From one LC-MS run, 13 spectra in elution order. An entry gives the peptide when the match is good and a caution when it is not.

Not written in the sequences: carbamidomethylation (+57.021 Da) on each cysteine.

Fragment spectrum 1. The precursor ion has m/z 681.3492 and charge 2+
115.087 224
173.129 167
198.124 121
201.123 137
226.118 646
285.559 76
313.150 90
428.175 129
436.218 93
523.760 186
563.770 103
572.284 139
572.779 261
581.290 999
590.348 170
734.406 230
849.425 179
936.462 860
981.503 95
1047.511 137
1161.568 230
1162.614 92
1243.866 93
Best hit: VTPQSDGSSSK(ac)VK
Probability correct: 75%
Competing matches: VTPQSDGSSSKVK(ac) (15%)
Peak identities, taking the likeliest candidate:
590.348	y5
734.406	y7
849.425	y8
936.462	y9
1161.568	y11
581.290	y11^2
201.123	b2
523.760	y10-H2O^2
572.284	y11-H2O^2
572.779	y11-NH3^2
173.129	a2
198.124	internal PQ-CO
226.118	internal PQ
313.150	internal PQS
428.175	internal PQSD

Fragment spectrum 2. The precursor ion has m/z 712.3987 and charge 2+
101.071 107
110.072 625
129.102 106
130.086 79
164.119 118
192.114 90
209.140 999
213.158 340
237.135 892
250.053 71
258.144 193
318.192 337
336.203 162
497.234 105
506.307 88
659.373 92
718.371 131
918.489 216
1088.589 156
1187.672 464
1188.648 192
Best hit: HVVK(ac)SISVQQEK
Probability correct: 90%
Peak identities:
718.371	y6
918.489	y8
1088.589	y9
1187.672	y10
237.135	b2
336.203	b3
506.307	b4
129.102	y1-H2O
130.086	y1-NH3
258.144	y2-H2O
318.192	b3-H2O
209.140	a2
101.071	imm(Q)
110.072	imm(H)

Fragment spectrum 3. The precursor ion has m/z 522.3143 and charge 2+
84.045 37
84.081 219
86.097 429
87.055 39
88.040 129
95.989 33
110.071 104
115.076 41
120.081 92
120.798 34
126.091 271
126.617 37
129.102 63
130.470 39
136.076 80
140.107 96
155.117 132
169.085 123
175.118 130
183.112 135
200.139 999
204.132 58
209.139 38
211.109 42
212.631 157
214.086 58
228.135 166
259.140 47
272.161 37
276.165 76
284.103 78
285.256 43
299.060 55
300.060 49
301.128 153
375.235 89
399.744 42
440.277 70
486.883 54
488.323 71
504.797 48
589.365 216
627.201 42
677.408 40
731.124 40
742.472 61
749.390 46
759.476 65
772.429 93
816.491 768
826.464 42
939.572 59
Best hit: NIGK(ac)TLVTR
Probability correct: 99%
Peak identities:
175.118	y1
276.165	y2
375.235	y3
488.323	y4
589.365	y5
759.476	y6
816.491	y7
228.135	b2
259.140	y2-NH3
399.744	y7-H2O^2
211.109	b2-NH3
87.055	a1
200.139	a2
272.161	internal K(ac)T
86.097	imm(L/I)
126.091	imm(K(ac)-NH3)

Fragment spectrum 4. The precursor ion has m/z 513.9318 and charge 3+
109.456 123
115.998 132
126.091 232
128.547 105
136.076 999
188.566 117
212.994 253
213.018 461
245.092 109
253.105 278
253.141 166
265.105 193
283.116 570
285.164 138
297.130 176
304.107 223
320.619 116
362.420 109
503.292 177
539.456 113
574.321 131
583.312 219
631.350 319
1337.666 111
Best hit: VPTDK(ac)YYGAQTVR
Probability correct: 90%
Peak identities:
503.292	y4
574.321	y5
631.350	y6
583.312	b5
126.091	imm(K(ac)-NH3)
136.076	imm(Y)

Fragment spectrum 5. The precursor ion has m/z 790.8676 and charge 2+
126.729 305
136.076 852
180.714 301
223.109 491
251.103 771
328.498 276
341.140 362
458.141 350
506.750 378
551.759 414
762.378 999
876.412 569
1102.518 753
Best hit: YSLDPENPTK(ac)SCK
Probability correct: 80%
Competing matches: YSLDPENPTKSCK(ac) (10%)
Peak identities, taking the likeliest candidate:
762.378	y6
876.412	y7
1102.518	y9
551.759	y9^2
251.103	b2
223.109	a2
136.076	imm(Y)

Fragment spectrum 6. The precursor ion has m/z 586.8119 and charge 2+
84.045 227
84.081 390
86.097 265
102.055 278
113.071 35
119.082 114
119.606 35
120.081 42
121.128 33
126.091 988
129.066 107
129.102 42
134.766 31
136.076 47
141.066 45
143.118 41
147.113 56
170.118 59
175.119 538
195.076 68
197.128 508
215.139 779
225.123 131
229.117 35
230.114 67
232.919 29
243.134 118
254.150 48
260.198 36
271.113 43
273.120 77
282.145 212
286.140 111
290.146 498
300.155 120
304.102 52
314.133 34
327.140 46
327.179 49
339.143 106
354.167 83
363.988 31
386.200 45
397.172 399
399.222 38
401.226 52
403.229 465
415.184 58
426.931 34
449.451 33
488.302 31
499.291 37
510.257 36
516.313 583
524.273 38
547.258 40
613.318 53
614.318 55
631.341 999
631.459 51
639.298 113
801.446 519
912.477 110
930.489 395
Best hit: ELEK(ac)DLIDR
Probability correct: 99%
Peak identities:
175.119	y1
290.146	y2
403.229	y3
516.313	y4
631.341	y5
801.446	y6
401.226	y6^2
930.489	y7
243.134	b2
273.120	y2-NH3
386.200	y3-NH3
499.291	y4-NH3
614.318	y5-NH3
912.477	y7-H2O
225.123	b2-H2O
354.167	b3-H2O
524.273	b4-H2O
639.298	b5-H2O
102.055	a1
215.139	a2
229.117	internal DL
282.145	internal EK(ac)-H2O
286.140	internal K(ac)D
300.155	internal EK(ac)
397.172	internal EK(ac)D-H2O
399.222	internal K(ac)DL
415.184	internal EK(ac)D
84.045	imm(E-H2O)
86.097	imm(L/I)
126.091	imm(K(ac)-NH3)
143.118	imm(K(ac))

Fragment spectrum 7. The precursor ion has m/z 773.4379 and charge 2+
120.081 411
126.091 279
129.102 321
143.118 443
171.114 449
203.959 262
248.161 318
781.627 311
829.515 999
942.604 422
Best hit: AVSSQMIGQK(ac)LITK
Probability correct: 90%
Peak identities:
248.161	y2
829.515	y7
942.604	y8
171.114	b2
129.102	y1-H2O
143.118	a2
126.091	imm(K(ac)-NH3)

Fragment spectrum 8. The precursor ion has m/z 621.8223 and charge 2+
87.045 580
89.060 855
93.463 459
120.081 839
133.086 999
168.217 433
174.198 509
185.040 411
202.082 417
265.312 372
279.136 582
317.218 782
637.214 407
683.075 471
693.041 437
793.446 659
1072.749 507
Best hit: NSTFSELFK(ac)K
Probability correct: 60%
Competing matches: NSTFSELFKK(ac) (25%)
Peak identities, taking the likeliest candidate:
317.218	y2
793.446	y6
202.082	b2
120.081	imm(F)

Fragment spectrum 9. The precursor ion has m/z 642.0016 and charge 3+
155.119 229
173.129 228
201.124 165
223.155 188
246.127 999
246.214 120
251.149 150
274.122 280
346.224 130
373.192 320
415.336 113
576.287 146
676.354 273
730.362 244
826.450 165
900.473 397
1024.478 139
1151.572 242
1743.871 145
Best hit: CLVTVSIGGHGLGACLGPR
Probability correct: 90%
Peak identities:
730.362	y7
900.473	y9
1151.572	y12
576.287	y12^2
676.354	y14^2
274.122	b2
373.192	b3
246.127	a2
173.129	internal VT-CO
201.124	internal VT

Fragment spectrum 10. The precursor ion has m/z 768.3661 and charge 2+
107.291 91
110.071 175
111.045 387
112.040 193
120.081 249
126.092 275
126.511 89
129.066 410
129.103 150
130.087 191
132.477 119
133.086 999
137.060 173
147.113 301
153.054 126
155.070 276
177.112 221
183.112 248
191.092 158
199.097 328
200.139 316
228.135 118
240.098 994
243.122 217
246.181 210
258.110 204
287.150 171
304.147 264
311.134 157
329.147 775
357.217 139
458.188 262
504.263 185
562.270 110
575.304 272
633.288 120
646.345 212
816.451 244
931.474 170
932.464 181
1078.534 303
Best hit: (ac)-SQAEFDK(ac)AAEEVK
Probability correct: 99%
Peak identities:
147.113	y1
246.181	y2
504.263	y4
575.304	y5
646.345	y6
816.451	y7
931.474	y8
1078.534	y9
258.110	b2
329.147	b3
458.188	b4
129.103	y1-H2O
130.087	y1-NH3
357.217	y3-H2O
240.098	b2-H2O
311.134	b3-H2O
120.081	imm(F)
126.092	imm(K(ac)-NH3)

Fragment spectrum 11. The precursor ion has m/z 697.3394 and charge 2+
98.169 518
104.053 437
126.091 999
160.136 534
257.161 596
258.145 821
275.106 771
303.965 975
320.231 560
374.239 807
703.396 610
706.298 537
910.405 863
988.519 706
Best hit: (ac)-MTMDK(ac)SELVQK
Probability correct: 90%
Peak identities:
374.239	y3
703.396	y6
988.519	y8
275.106	b2
257.161	y2-H2O
258.145	y2-NH3
104.053	imm(M)
126.091	imm(K(ac)-NH3)

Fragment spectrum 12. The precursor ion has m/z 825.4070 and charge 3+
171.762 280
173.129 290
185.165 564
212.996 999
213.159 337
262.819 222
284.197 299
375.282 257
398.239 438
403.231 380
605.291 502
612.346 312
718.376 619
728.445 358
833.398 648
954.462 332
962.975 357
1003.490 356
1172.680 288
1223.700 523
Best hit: VIAINVDDPDAANYK(ac)DISDVER
Probability correct: 90%
Peak identities:
403.231	y3
605.291	y5
718.376	y6
833.398	y7
1003.490	y8
213.159	b2
284.197	b3
185.165	a2
398.239	internal AINV

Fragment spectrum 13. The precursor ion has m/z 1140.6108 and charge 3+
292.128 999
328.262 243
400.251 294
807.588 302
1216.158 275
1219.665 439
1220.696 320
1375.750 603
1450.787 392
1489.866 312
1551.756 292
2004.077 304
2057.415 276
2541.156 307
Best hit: YQLDPTASISAK(ac)VNNSSLIGVGYTQTLRPGVK
Probability correct: 60%
Peak identities:
400.251	y4
1219.665	y11
1375.750	y13
2004.077	y19
1216.158	y23^2
1450.787	y28^2
292.128	b2

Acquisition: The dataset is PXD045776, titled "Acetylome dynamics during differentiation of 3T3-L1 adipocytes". Sampled organism(s): Mus musculus. The study follows how protein lysine acetylation changes during differentiation of mouse 3T3-L1 preadipocytes into mature adipocytes. Cells were sampled at the start of differentiation (day 0), an intermediate stage (day 5) and a terminal stage (day 10) in triplicate, and acetylated peptides were enriched and quantified label-free. Urea lysis, reduction, alkylation, trypsin digestion; acetyl-lysine peptide immunoaffinity enrichment (PTMScan kit); label-free nano-LC (C18, 170 min gradient) on Q Exactive HF, positive mode, data-dependent top 10 acquisition. Experimental condition: strain: 3T3-L1; material: differentiating adipocyte cells; extract: acetyl-lysine peptide immunoaffinity enrichment. Peptides were generated by digestion with trypsin. Note that the instrument was Q Exactive HF.